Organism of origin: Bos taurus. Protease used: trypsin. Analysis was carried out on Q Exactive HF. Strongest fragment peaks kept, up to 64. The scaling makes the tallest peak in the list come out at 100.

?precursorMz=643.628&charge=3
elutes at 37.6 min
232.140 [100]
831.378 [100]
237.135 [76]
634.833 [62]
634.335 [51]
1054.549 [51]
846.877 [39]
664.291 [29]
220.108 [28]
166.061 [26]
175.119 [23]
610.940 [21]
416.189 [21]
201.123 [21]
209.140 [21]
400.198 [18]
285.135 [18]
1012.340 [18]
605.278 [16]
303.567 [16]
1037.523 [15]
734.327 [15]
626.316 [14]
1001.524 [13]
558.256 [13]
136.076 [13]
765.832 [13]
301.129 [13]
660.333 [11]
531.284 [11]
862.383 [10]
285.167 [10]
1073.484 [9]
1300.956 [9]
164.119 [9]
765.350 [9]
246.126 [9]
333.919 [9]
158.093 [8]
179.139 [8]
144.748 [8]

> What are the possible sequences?
VHYTTPDFHPEGAGAC(+71.04)R 0.99

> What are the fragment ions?
- 175.119: y1
- 605.278: y6
- 734.327: y7
- 831.378: y8
- 416.189: y8^2
- 558.256: y10^2
- 664.291: y12^2
- 765.350: y14^2
- 846.877: y15^2
- 237.135: b2
- 400.198: b3
- 158.093: y1-17
- 209.140: a2
- 285.135: int(FH)
- 301.129: int(HY)
- 136.076: imm(Y)

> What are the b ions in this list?
b2 and b3.

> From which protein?
Sulfatase N-terminal domain-containing protein (LOC516494, A0ABI0NMJ8), residues 480 to 496.

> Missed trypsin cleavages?
No, none.

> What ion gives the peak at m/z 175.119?
Peak at m/z 175.119, assigned y1: the last residue (R), charge 1+.